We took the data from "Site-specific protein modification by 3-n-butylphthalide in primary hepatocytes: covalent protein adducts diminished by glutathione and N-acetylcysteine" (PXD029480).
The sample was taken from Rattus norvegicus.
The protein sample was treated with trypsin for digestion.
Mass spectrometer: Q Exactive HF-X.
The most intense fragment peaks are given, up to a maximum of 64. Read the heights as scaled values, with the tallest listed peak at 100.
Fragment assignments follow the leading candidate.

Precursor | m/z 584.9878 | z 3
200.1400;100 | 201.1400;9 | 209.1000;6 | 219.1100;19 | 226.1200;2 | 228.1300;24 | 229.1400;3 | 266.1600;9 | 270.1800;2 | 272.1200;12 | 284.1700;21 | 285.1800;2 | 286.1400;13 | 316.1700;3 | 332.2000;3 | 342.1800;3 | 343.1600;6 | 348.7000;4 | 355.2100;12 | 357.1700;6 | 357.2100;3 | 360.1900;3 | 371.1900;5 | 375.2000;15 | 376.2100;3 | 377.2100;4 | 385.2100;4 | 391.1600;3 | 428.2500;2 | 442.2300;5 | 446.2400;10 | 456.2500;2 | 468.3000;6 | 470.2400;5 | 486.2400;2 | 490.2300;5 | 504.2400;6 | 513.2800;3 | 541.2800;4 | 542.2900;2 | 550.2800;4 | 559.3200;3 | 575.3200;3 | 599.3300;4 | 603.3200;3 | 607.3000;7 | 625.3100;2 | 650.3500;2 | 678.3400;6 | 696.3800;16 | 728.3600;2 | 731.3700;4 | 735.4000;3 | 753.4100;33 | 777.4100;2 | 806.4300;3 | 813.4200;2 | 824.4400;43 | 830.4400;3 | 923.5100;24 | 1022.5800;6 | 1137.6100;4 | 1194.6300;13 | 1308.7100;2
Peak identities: 200.1400: a2 | 226.1200: internal-AGP | 228.1300: b2 | 266.1600: y2-H2O | 270.1800: internal-VVA | 284.1700: y2 | 286.1400: internal-IGD | 316.1700: internal-MLA | 348.7000: y6 2+ | 355.2100: y3 | 371.1900: internal-GDVV | 375.2000: b3 | 377.2100: y7 2+ | 385.2100: internal-IGDV | 446.2400: b4 | 468.3000: y4 | 542.2900: b5-NH3 | 550.2800: internal-PMLAH | 559.3200: b5 | 599.3300: y5 | 696.3800: y6 | 731.3700: b7 | 753.4100: y7 | 813.4200: b8-NH3 | 824.4400: y8 | 830.4400: b8 | 923.5100: y9 | 1022.5800: y10 | 1137.6100: y11 | 1194.6300: y12
First choice: NIFAIGDVVAGPMLAHK
Conf.: almost certain, 99%
Modifications: none
Chemical formula: C80H129N21O21S
Mass error: +1.3 ppm
Matched intensity: 72%
Bonds covered: 14 of 16
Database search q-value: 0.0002
From protein: Dihydrolipoyl dehydrogenase, mitochondrial (Dld, Q6P6R2)
Species: Rattus norvegicus
Measured neutral mass: 1751.942 Da
Termini: one end was not made by the enzyme
Order not fixed by the main ion series: N1-I2, H16-K17